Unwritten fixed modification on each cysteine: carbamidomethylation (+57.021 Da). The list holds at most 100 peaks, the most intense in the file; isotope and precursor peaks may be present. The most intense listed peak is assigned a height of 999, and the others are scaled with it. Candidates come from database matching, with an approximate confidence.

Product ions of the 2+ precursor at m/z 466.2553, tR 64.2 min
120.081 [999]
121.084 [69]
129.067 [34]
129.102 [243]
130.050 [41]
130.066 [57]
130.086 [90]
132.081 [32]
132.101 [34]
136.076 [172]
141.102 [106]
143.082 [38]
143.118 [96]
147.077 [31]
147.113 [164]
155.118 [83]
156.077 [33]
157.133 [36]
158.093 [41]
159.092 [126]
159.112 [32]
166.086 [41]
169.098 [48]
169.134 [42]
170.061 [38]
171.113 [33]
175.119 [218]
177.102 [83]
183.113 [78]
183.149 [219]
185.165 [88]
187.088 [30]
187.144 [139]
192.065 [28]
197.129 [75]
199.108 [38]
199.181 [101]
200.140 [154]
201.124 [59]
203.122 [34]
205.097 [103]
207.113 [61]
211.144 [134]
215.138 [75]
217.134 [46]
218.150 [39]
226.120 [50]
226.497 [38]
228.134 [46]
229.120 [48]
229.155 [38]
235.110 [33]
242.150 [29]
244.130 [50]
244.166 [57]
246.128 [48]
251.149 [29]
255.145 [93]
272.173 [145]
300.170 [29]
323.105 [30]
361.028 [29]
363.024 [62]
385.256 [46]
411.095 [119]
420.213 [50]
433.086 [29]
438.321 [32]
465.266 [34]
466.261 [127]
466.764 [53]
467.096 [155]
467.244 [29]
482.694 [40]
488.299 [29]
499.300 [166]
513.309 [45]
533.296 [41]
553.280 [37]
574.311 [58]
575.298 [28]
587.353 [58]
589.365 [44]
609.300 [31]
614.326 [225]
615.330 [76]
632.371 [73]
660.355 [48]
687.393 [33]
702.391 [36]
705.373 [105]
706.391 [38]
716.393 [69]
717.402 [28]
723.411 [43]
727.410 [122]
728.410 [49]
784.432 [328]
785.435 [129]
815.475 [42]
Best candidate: FGLDNLPR
Confidence in the match: 0.99
Elemental formula: C42H66N12O12
Calculated mass: 930.4923 Da
Share of listed intensity explained: 36%
Bonds covered: 7 of 7
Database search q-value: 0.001
Order not fixed by the main ion series: none
Assigned peaks: 120.081 (imm F), 121.084 (imm F iso1), 158.093 (y_1-NH3), 175.119 (y_1), 177.102 (a_2), 187.088 (b_2-H2O), 205.097 (b_2), 255.145 (y_2-NH3), 272.173 (y_2), 300.170 (b_3-H2O), 385.256 (y_3), 499.300 (y_4), 614.326 (y_5), 615.330 (y_5 iso1), 727.410 (y_6), 728.410 (y_6 iso1), 784.432 (y_7), 785.435 (y_7 iso1)

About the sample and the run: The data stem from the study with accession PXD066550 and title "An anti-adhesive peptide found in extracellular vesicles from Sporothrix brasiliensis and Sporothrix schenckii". organism=Sporothrix sp. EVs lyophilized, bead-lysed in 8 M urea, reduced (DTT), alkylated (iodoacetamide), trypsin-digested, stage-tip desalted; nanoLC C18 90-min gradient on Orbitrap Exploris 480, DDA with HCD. The enzyme used for digestion was trypsin. Mass spectrometer Orbitrap Exploris 480, fragmentation HCD.